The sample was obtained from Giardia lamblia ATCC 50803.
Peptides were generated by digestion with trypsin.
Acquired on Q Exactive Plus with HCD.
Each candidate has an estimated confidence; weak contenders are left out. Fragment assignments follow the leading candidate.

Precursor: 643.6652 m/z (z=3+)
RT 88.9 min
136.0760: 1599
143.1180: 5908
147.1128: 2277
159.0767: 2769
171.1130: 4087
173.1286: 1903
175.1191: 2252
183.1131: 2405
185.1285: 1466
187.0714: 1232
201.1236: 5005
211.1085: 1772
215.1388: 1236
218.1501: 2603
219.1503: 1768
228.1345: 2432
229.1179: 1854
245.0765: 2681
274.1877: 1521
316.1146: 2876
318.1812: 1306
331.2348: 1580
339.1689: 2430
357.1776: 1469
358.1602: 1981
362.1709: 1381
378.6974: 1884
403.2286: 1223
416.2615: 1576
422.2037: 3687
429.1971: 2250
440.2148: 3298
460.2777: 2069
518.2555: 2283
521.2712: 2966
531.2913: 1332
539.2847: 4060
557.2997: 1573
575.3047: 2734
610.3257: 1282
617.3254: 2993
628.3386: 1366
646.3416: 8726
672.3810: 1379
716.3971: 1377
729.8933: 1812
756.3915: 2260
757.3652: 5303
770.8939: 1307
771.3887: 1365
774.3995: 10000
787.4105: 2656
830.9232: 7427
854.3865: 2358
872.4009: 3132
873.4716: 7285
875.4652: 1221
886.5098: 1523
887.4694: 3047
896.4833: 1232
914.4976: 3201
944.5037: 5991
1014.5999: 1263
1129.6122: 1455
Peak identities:
ion	m/z
y1	147.1128
y2	218.1501
y3	331.2348
y4	460.2777
y5	575.3047
y6	646.3416
y7	774.3995
y8	873.4716
y9	944.5037
b2	229.1179
b3	357.1776
b5	557.2997
b8	872.4009
y7-H2O	756.3915
y7-H2O²⁺	378.6974
b2-H2O	211.1085
b3-H2O	339.1689
b4-H2O	440.2148
b5-H2O	539.2847
b6-H2O	610.3257
b8-H2O	854.3865
a2	201.1236
VA-CO internal	143.1180
AD-CO internal	159.0767
VA internal	171.1130
LA internal	185.1285
AD internal	187.0714
VQ internal	228.1345
DE internal	245.0765
ADE internal	316.1146
DEL internal	358.1602
ADEL internal	429.1971
ID: EVQTVADELAVQADEIAK, 0.99
Mods: none | Calculated mass: 1927.9739 Da | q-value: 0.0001 | Precursor neutral mass: 1927.974 Da